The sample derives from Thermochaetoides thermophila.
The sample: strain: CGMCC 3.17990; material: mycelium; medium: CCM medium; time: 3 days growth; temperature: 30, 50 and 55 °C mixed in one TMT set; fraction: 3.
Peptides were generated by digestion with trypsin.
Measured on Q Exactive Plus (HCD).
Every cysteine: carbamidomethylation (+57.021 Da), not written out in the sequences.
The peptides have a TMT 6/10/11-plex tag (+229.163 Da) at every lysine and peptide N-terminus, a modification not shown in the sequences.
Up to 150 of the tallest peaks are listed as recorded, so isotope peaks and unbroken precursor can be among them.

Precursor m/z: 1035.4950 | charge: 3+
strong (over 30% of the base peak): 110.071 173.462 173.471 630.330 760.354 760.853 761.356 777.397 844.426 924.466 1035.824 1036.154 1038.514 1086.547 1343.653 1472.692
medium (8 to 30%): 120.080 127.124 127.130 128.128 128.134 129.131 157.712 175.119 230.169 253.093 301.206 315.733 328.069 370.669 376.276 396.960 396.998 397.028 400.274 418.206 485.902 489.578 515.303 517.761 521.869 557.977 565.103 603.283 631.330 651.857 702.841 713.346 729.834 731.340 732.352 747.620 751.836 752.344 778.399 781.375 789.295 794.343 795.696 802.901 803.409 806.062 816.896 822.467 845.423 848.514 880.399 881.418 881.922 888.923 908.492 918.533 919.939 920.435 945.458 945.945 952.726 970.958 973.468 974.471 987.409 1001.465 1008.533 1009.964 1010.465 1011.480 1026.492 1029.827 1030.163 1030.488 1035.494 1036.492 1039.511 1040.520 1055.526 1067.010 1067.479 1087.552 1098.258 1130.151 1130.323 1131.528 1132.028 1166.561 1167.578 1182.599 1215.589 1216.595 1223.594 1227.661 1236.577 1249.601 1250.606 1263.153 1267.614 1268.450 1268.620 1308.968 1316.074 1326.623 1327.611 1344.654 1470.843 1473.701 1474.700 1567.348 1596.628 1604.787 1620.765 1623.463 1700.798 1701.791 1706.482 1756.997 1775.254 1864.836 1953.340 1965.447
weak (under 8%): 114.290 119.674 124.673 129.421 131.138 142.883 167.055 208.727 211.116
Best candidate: AVDDFFNQTHDIEQELELQGQNER (secure)
Mass error: -1.7 ppm
Share of listed intensity explained: 56%
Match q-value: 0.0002
From protein: G domain-containing protein (CTHT_0071850, G0SFR6)
Location: 53-76
Species: Chaetomium thermophilum
Neutral mass: 3103.463 Da
Order not fixed by the main ion series: G20-Q21, N22-E23
Assignments: y1 at 175.119; y3 at 418.206; y5 at 603.283; y6 at 731.340; y7 at 844.426; y8 at 973.468; y9 at 1086.547; y10 at 1215.589; y11 at 1343.653; y12 at 1472.692; y14 at 1700.798; b1 at 301.206; b2 at 400.274; b3 at 515.303; b4 at 630.330; b5 at 777.397; b6 at 924.466; b7 at 1038.514; b8 at 1166.561; b9 at 1267.614; b10++ at 702.841; b11++ at 760.354; b12++ at 816.896; b13++ at 881.418; b14++ at 945.458; b15++ at 1009.964; y11-NH3 at 1326.623; b9-H2O at 1249.601; b11-NH3++ at 751.836; b15-NH3++ at 1001.465; prec-NH3+++ at 1029.827; prec+++ at 1035.494; int. HD at 253.093; imm. H at 110.071; imm. F at 120.080; cleaved tag at 230.169; tag reporter at 127.124; tag reporter at 127.130; tag reporter at 128.128; tag reporter at 128.134; tag reporter at 129.131; tag reporter at 131.138; b4 isotope at 631.330; b11-NH3++ isotope at 752.344; b11++ isotope at 760.853; b11++ 2nd isotope at 761.356; b5 isotope at 778.399; y7 isotope at 845.423; b13++ isotope at 881.922; y8 isotope at 974.471; b15++ isotope at 1010.465; prec-NH3+++ isotope at 1030.163; prec-NH3+++ 2nd isotope at 1030.488; b7 isotope at 1039.511; b7 2nd isotope at 1040.520; y9 isotope at 1087.552; y10 isotope at 1216.595; b9-H2O isotope at 1250.606; b9 isotope at 1268.620; y11 isotope at 1344.654; y12 isotope at 1473.701; y12 2nd isotope at 1474.700; y14 isotope at 1701.791